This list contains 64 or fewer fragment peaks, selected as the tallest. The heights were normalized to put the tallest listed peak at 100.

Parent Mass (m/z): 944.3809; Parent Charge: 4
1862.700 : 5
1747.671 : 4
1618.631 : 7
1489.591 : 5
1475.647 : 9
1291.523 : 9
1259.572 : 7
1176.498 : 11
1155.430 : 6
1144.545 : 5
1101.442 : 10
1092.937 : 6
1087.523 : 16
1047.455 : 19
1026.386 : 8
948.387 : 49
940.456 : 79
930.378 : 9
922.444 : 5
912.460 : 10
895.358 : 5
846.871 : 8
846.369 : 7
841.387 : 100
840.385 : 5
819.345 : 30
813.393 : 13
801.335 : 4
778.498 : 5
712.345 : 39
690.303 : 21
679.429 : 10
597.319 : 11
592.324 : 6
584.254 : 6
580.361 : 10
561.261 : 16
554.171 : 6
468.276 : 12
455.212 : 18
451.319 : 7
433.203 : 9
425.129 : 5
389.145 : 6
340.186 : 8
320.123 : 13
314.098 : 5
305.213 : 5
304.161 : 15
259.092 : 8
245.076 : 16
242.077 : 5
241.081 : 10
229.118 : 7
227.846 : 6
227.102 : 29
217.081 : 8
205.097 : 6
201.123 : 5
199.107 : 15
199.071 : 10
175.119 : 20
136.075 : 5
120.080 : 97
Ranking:
- [+304.2071]-YEDEVFGDSEPELDEES[+79.9663]EDEVEEEQEER [99%]
Explained intensity: 87%
Bonds covered: 19 of 27
Source protein: Ras GTPase-activating protein-binding protein 2 (G3BP2, Q9UN86)
Residues: 133-160
Organism: Homo sapiens
Neutral mass: 3773.494 Da
Order not fixed by the main ion series: S9-E10, P11-E18
Assignments:
120.080 F immonium
136.075 Y immonium
175.119 y1
199.071 internal SE-H2O
199.107 internal EP-CO
201.123 internal EV-CO
205.097 internal FG
217.081 internal SE
227.102 internal EP
229.118 internal EV
241.081 internal EE-H2O
245.076 internal ED
259.092 internal EE
304.161 y2
305.213 tag ion
320.123 internal FGD
340.186 internal PEL
433.203 y3
455.212 internal PELD
468.276 b1
561.261 y4
584.254 internal PELDE
597.319 b2
690.303 y5
712.345 b3
801.335 y6-H2O
813.393 a4
819.345 y6
841.387 b4
912.460 a5
922.444 b5-H2O
930.378 y7-H2O
940.456 b5
948.387 y7
1047.455 y8
1087.523 b6
1101.442 y18-H3PO4²⁺
1144.545 b7
1176.498 y9
1259.572 b8
1291.523 y10
1475.647 b10
1489.591 y12-H3PO4
1618.631 y13-H3PO4
1747.671 y14-H3PO4
1862.700 y15-H3PO4

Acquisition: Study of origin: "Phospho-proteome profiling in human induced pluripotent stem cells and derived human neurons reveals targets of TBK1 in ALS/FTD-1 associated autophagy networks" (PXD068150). The sample was sourced from Homo sapiens. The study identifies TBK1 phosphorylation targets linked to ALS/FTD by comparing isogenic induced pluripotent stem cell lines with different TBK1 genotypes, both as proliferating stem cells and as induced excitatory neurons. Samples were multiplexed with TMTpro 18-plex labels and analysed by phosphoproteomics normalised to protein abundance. The protein sample was treated with trypsin for digestion. Fragmentation | HCD.